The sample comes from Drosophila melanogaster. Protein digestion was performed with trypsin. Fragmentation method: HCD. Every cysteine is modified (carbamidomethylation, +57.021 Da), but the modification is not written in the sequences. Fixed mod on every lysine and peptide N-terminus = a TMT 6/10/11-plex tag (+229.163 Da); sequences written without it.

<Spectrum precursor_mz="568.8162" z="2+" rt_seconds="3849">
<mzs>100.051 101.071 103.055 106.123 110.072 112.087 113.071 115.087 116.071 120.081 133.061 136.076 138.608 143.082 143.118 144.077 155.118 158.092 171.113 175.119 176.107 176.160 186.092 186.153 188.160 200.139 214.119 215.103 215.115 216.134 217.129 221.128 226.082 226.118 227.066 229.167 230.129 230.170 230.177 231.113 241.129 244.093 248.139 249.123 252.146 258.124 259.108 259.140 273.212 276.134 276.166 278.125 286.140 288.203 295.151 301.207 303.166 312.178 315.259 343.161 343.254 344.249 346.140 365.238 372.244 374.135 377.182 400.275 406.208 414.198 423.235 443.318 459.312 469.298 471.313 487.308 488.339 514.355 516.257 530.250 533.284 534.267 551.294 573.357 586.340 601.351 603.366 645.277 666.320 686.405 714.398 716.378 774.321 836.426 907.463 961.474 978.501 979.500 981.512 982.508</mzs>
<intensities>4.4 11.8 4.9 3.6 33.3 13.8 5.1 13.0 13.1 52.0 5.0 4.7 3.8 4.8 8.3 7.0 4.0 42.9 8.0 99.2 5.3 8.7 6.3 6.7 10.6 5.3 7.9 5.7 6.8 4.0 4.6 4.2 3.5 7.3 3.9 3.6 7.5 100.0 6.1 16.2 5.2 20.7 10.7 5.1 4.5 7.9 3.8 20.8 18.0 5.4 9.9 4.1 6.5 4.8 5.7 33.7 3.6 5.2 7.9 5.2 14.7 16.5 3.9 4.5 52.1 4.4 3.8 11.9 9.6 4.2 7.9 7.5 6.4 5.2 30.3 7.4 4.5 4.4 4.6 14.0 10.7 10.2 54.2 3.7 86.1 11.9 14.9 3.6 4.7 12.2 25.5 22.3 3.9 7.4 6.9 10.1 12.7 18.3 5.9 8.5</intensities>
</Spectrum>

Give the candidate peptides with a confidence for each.
AAVDQFTR
P(correct): 0.99

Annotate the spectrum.
175.119 y1+
276.166 y2+
423.235 y3+
551.294 y4+
666.320 y5+
836.426 y7+
301.207 b1+
372.244 b2+
471.313 b3+
586.340 b4+
714.398 b5+
158.092 y1-NH3+
259.140 y2-NH3+
406.208 y3-NH3+
533.284 y4-H2O+
534.267 y4-NH3+
273.212 a1+
344.249 a2+
443.318 a3+
686.405 a5+
143.118 int(AV-CO)
171.113 int(AV)
215.103 int(VD)
221.128 int(FT-CO)
231.113 int(FT-H2O)
244.093 int(DQ)
248.139 int(QF-CO)
249.123 int(FT)
276.134 int(QF)
286.140 int(AVD)
343.161 int(VDQ)
377.182 int(QFT)
414.198 int(AVDQ)
101.071 Q immonium
112.087 R-NH3 immonium
120.081 F immonium
230.170 tag ion

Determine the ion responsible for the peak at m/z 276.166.
The peak at m/z 276.166 belongs to y2+, i.e. the last 2 residues (TR), charge 1+.

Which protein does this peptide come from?
GH07691p (Dmel\CG31546, Q9VNF4), residues 167 to 174 (shared; other genes: 1).